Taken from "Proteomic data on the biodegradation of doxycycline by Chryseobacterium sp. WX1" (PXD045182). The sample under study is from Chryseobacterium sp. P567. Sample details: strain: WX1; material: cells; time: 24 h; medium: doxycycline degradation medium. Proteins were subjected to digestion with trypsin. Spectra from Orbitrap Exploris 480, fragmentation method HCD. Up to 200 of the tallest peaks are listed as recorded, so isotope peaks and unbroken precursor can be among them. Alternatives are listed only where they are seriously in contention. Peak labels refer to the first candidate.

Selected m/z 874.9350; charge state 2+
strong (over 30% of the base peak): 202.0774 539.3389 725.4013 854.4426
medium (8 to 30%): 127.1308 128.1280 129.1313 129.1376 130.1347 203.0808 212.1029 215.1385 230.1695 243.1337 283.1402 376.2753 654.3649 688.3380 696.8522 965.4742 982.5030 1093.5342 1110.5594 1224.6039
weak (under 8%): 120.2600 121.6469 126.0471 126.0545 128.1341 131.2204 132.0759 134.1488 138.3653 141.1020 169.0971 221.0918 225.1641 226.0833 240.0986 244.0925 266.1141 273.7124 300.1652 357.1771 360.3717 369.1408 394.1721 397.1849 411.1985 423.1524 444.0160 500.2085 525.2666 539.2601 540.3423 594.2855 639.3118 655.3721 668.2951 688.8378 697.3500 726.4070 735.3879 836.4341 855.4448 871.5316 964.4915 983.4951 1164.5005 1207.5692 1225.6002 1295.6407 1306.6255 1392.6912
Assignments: 376.2753 y1, 539.3389 y2, 654.3649 y3, 725.4013 y4, 854.4426 y5, 982.5030 y6, 1110.5594 y7, 1224.6039 y8, 1295.6407 y9, 1392.6912 y10, 696.8522 y10++, 243.1337 b2, 357.1771 b3, 525.2666 b5, 639.3118 b6, 836.4341 y5-H2O, 964.4915 y6-H2O, 965.4742 y6-NH3, 1093.5342 y7-NH3, 1207.5692 y8-NH3, 688.3380 y10-NH3++, 215.1385 a2, 141.1020 int(PA-CO), 169.0971 int(PA), 212.1029 int(NP), 226.0833 int(EN-H2O), 244.0925 int(EN), 283.1402 int(NPA), 397.1849 int(NPAN), 411.1985 int(PANQ), 500.2085 int(NQQE), 539.2601 int(PANQQ), 668.2951 int(PANQQE), 230.1695 cleaved tag, 127.1308 tag reporter, 128.1280 tag reporter, 128.1341 tag reporter, 129.1313 tag reporter, 129.1376 tag reporter, 130.1347 tag reporter, 540.3423 y2 13C, 655.3721 y3 13C, 688.8378 y10-NH3++ 13C, 697.3500 y10++ 13C, 726.4070 y4 13C, 855.4448 y5 13C, 1225.6002 y8 13C
Interpretation: LENPANQQEADYK(tmt)
P(correct): 99%
Theoretical neutral mass: 1747.8580 Da; Precursor error: -1.4 ppm; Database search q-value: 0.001; From protein: Thioredoxin family protein (EG352_11500, A0AAD0YU51); Observed mass: 1747.855 Da; Order not fixed by the main ion series: L1-E2